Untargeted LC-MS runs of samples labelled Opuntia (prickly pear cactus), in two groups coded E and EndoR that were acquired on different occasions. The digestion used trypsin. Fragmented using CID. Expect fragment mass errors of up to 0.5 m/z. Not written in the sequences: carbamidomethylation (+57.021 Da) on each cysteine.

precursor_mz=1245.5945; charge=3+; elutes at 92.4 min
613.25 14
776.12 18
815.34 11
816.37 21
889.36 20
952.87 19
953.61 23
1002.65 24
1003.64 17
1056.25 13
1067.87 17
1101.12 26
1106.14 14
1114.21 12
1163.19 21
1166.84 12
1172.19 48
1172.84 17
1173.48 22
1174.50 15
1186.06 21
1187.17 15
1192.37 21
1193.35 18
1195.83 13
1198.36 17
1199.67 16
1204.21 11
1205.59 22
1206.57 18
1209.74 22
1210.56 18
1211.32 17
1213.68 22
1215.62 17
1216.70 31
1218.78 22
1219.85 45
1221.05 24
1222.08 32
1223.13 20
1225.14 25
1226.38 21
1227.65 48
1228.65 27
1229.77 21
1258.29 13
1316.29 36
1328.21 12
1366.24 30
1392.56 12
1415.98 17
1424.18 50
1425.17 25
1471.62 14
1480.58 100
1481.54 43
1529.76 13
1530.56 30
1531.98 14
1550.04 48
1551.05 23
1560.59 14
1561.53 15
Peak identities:
952.87 → y17++
1002.65 → y18++
1172.19 → y21++
1258.29 → y23++
1366.24 → y25++
1424.18 → y26++
1480.58 → y27++
1529.76 → y28++
889.36 → b8
1392.56 → b13
1215.62 → b22++
Leading candidate: DMDSDLVLDTDGDPLEVGSEYYIHAAMLPQVIGR - 90%
PTMs: none | Monoisotopic mass: 3733.7491 Da | Error: +3.4 ppm | Bond coverage: 9 of 33 | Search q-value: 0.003 | Residues the ladder does not order: D1-L6, T10-D11, G12-D13, P14-E16, G18-Y22, I23-R34